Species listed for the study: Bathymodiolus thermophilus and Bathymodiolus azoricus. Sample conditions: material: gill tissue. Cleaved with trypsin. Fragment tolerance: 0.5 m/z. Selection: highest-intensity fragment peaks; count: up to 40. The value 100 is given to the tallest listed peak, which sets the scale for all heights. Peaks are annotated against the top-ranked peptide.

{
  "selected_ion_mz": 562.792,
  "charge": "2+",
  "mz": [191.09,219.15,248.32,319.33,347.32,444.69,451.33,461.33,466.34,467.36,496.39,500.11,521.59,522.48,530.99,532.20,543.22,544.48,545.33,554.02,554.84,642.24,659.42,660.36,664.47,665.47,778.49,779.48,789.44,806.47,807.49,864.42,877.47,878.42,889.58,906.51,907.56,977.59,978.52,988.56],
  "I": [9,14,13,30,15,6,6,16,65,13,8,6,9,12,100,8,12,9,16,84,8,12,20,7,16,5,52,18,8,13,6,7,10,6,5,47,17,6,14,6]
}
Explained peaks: y2 at 248.32, y3 at 319.33, y4 at 466.34, y6 at 664.47, y7 at 778.49, y8 at 906.51, y9 at 977.59, b2 at 219.15, b3 at 347.32, b4 at 461.33, b6 at 659.42, b7 at 806.47, b8 at 877.47, b9 at 978.52, y8-NH3 at 889.58, b5-NH3 at 543.22, b7-NH3 at 789.44, a2 at 191.09, p-H2O++ at 554.02, y4 isotope at 467.36, b6 isotope at 660.36, y6 isotope at 665.47, y7 isotope at 779.48, b7 isotope at 807.49, b8 isotope at 878.42, y8 isotope at 907.56
Hits:
  M[Oxidation]AQNVVFATK (very strong)
Modifications: oxidation on M1
Calculated mass: 1123.5696 Da
Matched intensity: 71%
Cleavages seen: 8 of 9
Measured neutral mass: 1123.569 Da